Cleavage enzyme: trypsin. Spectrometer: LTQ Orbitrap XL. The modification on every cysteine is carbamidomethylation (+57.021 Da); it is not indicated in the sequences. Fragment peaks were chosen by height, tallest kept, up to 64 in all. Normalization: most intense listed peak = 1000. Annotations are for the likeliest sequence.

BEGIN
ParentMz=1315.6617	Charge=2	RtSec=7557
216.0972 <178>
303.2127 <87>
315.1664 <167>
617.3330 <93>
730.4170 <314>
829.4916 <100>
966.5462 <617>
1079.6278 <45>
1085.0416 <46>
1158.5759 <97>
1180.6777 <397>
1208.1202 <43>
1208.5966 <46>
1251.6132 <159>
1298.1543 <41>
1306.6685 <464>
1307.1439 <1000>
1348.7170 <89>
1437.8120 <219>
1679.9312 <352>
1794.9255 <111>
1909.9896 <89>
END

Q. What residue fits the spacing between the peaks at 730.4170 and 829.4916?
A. Gap 99.0746: valine (V), residue mass 99.0684.

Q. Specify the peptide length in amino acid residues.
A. The peptide has 24 residues.

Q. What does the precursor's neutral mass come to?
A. With 1.00728 as the proton mass, (m/z − 1.00728) × 2 = 2629.309 Da.

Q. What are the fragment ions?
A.
y2 +RK: 303.2127
y5 +QGE: 617.3330
y6 +L: 730.4170
y7 +V: 829.4916
y8 +H: 966.5462
y9 +I: 1079.6278
y10 +T: 1180.6777
y13 +SAV: 1437.8120
y15 +NQ: 1679.9312
y16 +D: 1794.9255
y17 +D: 1909.9896
y20^2 +STA: 1085.0416
y21^2 +F: 1158.5759
y22^2 +V: 1208.1202
b2 +SQ: 216.0972
b3 +V: 315.1664
p-H2O^2: 1306.6685
p-NH3^2: 1307.1439

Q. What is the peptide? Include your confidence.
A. {"SQVFSTADDNQSAVTIHVLQGERK": "confident, 99%"}

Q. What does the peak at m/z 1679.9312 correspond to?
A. m/z 1679.9312: y15, the last 15 residues (NQSAVTIHVLQGERK), charge 1+.

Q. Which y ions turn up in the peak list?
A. y2, y5, y6, y7, y8, y9, y10, y13, y15, y16, y17, y20, y21 and y22.